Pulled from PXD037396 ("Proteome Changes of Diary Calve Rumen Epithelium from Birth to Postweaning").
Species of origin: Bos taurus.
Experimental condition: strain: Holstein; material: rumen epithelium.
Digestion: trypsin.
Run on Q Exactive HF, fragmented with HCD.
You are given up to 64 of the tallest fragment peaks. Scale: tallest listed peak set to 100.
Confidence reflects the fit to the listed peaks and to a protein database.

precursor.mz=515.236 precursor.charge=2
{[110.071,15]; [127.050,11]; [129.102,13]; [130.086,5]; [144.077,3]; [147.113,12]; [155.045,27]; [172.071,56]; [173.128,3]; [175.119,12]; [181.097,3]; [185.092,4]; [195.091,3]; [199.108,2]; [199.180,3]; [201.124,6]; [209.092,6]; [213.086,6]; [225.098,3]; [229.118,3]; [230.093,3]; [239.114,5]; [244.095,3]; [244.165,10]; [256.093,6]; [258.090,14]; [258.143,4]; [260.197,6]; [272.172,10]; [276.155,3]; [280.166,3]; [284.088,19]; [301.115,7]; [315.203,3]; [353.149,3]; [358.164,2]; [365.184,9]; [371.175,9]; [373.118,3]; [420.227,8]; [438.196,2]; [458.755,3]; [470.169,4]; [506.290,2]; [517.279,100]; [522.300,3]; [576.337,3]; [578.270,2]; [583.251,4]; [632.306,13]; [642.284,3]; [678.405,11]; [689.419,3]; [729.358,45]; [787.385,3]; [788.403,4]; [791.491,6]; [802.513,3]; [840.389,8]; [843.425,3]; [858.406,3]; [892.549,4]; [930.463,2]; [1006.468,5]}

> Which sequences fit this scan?
GNEPDPC[Carbamidomethyl]LK (confident)

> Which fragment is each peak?
- 129.102: y1-H2O
- 130.086: y1-NH3
- 144.077: a2
- 147.113: y1
- 155.045: b2-NH3
- 172.071: b2
- 185.092: PD-CO internal
- 213.086: PD internal
- 244.095: NE internal
- 258.090: PC[Carbamidomethyl] internal
- 260.197: y2
- 284.088: b3-NH3
- 301.115: b3
- 365.184: y6²⁺
- 371.175: PC[Carbamidomethyl]L internal
- 373.118: DPC[Carbamidomethyl] internal
- 420.227: y3
- 470.169: PDPC[Carbamidomethyl] internal
- 517.279: y4
- 583.251: PDPC[Carbamidomethyl]L internal
- 632.306: y5
- 729.358: y6
- 840.389: y7-H2O
- 858.406: y7

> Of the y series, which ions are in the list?
y1, y2, y3, y4, y5, y6 and y7.

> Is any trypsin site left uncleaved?
None.

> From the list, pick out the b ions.
b2 and b3.

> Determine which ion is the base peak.
m/z 517.279 represents y4, namely the last 4 residues (PCLK), charge 1+.